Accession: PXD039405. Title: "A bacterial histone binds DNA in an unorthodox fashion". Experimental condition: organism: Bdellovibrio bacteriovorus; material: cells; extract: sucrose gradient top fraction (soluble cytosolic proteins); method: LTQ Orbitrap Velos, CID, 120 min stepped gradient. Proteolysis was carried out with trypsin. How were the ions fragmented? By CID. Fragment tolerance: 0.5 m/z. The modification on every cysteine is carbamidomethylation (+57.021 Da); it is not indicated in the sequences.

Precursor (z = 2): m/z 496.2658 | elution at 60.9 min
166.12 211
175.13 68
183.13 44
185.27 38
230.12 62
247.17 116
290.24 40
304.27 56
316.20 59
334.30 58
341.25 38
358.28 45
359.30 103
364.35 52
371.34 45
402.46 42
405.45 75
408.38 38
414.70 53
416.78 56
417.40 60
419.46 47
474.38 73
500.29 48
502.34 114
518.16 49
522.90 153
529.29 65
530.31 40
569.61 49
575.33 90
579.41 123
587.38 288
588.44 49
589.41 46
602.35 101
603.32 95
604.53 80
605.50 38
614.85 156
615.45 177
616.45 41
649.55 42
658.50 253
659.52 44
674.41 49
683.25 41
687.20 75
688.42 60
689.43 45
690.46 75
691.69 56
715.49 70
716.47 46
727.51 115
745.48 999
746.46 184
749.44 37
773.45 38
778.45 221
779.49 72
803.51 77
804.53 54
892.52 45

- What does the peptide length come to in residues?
  Peptide length = 9 residues.

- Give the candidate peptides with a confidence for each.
  VM(ox)SALGLER
Assignment confidence: 0.99

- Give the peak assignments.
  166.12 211 ?
175.13 68 y1
183.13 44 ?
185.27 38 ?
230.12 62 ?
247.17 116 b2
290.24 40 ?
304.27 56 y2
316.20 59 b3-H2O
334.30 58 b3
341.25 38 ?
358.28 45 ?
359.30 103 ?
364.35 52 ?
371.34 45 ?
402.46 42 ?
405.45 75 ?
408.38 38 ?
414.70 53 ?
416.78 56 ?
417.40 60 y3
419.46 47 ?
474.38 73 y4
500.29 48 b5-H2O
502.34 114 ?
518.16 49 ?
522.90 153 ?
529.29 65 ?
530.31 40 ?
569.61 49 ?
575.33 90 b6
579.41 123 ?
587.38 288 y5
588.44 49 y5 13C
589.41 46 ?
602.35 101 ?
603.32 95 ?
604.53 80 ?
605.50 38 ?
614.85 156 ?
615.45 177 ?
616.45 41 ?
649.55 42 ?
658.50 253 y6
659.52 44 y6 13C
674.41 49 ?
683.25 41 ?
687.20 75 ?
688.42 60 ?
689.43 45 ?
690.46 75 ?
691.69 56 ?
715.49 70 ?
716.47 46 ?
727.51 115 y7-H2O
745.48 999 y7
746.46 184 y7 13C
749.44 37 ?
773.45 38 ?
778.45 221 ?
779.49 72 ?
803.51 77 ?
804.53 54 ?
892.52 45 y8

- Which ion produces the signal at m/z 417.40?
  m/z 417.40 is labelled y3, which refers to the last 3 residues (LER), charge 1+.

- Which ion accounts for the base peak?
  m/z 745.48 is identified as y7, representing the last 7 residues (SALGLER), charge 1+.

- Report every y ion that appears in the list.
  y1, y2, y3, y4, y5, y6, y7 and y8.